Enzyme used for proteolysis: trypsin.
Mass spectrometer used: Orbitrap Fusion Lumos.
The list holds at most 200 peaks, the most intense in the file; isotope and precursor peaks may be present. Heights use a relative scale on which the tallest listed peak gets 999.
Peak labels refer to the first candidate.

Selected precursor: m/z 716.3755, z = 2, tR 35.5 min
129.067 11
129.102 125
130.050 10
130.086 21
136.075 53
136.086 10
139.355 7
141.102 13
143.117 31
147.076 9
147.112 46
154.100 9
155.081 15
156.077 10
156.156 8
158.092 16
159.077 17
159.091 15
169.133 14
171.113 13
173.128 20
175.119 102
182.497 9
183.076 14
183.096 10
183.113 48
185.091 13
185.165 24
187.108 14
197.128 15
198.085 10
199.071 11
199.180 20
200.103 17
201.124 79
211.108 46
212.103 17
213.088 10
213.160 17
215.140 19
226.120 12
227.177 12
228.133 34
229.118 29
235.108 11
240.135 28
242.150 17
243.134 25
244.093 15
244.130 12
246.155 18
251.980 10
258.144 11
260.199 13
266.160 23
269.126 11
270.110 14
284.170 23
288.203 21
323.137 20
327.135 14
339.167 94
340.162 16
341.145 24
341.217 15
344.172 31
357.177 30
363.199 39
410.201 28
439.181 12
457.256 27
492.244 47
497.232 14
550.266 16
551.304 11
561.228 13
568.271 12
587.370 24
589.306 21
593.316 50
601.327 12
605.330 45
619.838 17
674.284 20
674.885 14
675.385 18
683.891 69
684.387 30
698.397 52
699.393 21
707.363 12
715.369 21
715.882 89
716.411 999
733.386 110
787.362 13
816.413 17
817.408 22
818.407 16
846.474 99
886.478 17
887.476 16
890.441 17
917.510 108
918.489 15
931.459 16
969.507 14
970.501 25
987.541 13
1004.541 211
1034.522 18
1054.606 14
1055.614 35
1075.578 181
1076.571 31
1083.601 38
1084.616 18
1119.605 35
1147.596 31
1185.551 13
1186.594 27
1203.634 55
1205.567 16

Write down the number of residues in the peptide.
A total of 13 residues.

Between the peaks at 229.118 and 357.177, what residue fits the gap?
The distance between the peaks is 128.059, which fits the residue mass of glutamine (Q), 128.059.

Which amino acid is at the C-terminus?
Arginine, symbol R.

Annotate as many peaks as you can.
1004.541 y9, 1075.578 y10, 733.386 y6, 917.510 y8, 175.119 y1, 846.474 y7, 339.167 b3-H2O, 201.124 a2, 1203.634 y11, 593.316 y11-H2O^2, 492.244 y4, 211.108 b2-H2O, 605.330 y5, 363.199 y3, 228.133 int. VQ, 357.177 b3, 229.118 b2, 410.201 b4-H2O, 1186.594 y11-NH3, 243.134 int. LE, 215.140 int. LE-CO, 200.103 int. QA, 159.077 int. AS, 242.150 int. IQ, 158.092 y1-NH3, 497.232 b5-H2O, 707.363 parent-H2O^2, 568.271 b6-H2O

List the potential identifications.
EVQASAIQLETSR
P(correct): 99%
Lower-ranked matches: -

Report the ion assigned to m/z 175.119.
The peak at m/z 175.119 comes from y1, that is, the last residue (R), charge 1+.

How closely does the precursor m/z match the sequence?
m/z (calc) = 716.3755; error = -0.1 ppm.

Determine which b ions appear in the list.
b2 and b3.